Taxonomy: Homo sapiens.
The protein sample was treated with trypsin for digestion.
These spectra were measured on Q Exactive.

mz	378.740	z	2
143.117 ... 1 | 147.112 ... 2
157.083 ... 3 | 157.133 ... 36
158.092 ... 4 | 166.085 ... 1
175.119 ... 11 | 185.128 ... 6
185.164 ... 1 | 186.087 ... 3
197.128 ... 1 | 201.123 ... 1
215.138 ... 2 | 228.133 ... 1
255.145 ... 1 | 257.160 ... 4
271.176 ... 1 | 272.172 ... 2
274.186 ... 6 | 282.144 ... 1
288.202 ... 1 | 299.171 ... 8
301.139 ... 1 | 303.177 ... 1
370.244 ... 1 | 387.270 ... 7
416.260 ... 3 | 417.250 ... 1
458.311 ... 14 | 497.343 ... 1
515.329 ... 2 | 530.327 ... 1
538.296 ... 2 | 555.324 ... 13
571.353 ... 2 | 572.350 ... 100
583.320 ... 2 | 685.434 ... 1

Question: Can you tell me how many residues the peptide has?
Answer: Length: 8 residues.

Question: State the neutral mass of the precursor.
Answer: Evaluating 2 × (m/z − 1.00728) gives 755.465 Da.

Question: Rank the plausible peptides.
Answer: {"ALGGLLGR": 0.95}

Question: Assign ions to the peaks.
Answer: 175.12 (y1), 458.31 (y4), 515.33 (y5), 572.35 (y6), 685.43 (y7), 185.13 (b2), 299.17 (b4), 158.09 (y1-17), 555.32 (y6-17), 157.13 (a2), 271.18 (a4), 228.13 (internal LGG)

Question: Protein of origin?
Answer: Cytoplasmic dynein 2 heavy chain 1 (DYNC2H1, Q8NCM8), residues 1701 to 1708.

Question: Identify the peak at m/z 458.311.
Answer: The annotation at m/z 458.311 is y4, which stands for the last 4 residues (LLGR), charge 1+.

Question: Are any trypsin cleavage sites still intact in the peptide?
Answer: No site was missed.

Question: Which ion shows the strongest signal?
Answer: The annotation at m/z 572.350 is y6, which stands for the last 6 residues (GGLLGR), charge 1+.